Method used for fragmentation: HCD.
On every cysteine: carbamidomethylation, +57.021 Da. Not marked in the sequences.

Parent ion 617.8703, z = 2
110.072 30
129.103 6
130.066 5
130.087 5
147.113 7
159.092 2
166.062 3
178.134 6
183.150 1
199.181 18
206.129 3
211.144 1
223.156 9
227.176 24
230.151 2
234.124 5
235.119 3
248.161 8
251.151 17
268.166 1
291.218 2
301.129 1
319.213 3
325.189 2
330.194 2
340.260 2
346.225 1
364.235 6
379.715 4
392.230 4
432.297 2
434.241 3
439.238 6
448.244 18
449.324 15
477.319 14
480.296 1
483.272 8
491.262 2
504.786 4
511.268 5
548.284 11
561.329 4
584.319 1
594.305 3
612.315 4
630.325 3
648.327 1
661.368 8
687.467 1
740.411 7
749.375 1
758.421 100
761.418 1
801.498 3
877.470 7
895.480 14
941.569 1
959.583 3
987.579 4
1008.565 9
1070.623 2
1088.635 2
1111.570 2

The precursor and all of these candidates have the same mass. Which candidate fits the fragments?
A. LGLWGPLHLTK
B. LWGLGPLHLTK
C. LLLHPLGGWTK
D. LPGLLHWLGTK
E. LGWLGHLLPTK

C, i.e. LLLHPLGGWTK. The matched b and y ions number 5 for A, 5 for B, 19 for C, 7 for D and 5 for E.

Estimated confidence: 99%
Explained peaks:
- H immonium, 110.072
- y1-H2O, 129.103
- y1-NH3, 130.087
- y1, 147.113
- W immonium, 159.092
- int PL-CO, 183.150
- a2, 199.181
- int PL, 211.144
- int LH-CO, 223.156
- b2, 227.176
- y2-H2O, 230.151
- int HP, 235.119
- y2, 248.161
- int LH, 251.151
- int PLG, 268.166
- int GGW, 301.129
- int PLGG, 325.189
- b3, 340.260
- int LLH, 364.235
- y7++, 379.715
- y3, 434.241
- y8-H2O++, 439.238
- y8++, 448.244
- a4, 449.324
- b4, 477.319
- y4, 491.262
- y9++, 504.786
- int PLGGW, 511.268
- y5, 548.284
- y10++, 561.329
- int PLGGWT, 612.315
- y6, 661.368
- y7-H2O, 740.411
- y7, 758.421
- b8, 801.498
- y8-H2O, 877.470
- y8, 895.480
- a9, 959.583
- b9, 987.579
- y9, 1008.565
- b10-H2O, 1070.623
- b10, 1088.635